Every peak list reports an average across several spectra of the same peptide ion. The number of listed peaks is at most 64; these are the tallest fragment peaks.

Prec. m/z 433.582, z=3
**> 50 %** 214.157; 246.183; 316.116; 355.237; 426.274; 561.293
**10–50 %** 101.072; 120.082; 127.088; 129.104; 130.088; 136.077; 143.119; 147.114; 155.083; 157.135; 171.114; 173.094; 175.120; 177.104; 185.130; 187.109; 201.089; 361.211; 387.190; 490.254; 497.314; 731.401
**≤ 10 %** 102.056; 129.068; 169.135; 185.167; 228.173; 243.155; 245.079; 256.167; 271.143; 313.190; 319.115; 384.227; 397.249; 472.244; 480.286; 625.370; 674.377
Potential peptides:
1. (cam)-AILAAAGIAEDVK (99%)
PTMs: carbamidomethylation on the N-terminus; Theoretical neutral mass: 1297.7242 Da; Backbone bonds with an ion: 11 of 12; From protein: Small ribosomal subunit protein uS13 (rpsM, P0A7S9); Order not shown by the fragments: none
Peaks accounted for:
| m/z | ion |
|---|---|
| 147.11 | y1 |
| 246.18 | y2 |
| 361.21 | y3 |
| 490.25 | y4 |
| 561.29 | y5 |
| 674.38 | y6 |
| 731.40 | y7 |
| 129.07 | b1 |
| 355.24 | b3 |
| 426.27 | b4 |
| 497.31 | b5 |
| 625.37 | b7 |
| 129.10 | y1-H2O |
| 130.09 | y1-NH3 |
| 228.17 | y2-H2O |
| 472.24 | y4-H2O |
| 101.07 | a1 |
| 214.16 | a2 |
| 143.12 | int(GI-CO) |
| 157.14 | int(LA-CO) |
| 171.11 | int(GI) |
| 173.09 | int(AE-CO) |
| 185.13 | int(LA) |
| 201.09 | int(AE) |
| 245.08 | int(ED) |
| 256.17 | int(LAA) |
| 271.14 | int(AAAG) |
| 313.19 | int(AAGI) |
| 316.12 | int(AED) |
| 102.06 | imm(E) |

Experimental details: The sample material stems from Escherichia coli. Fragmented using HCD.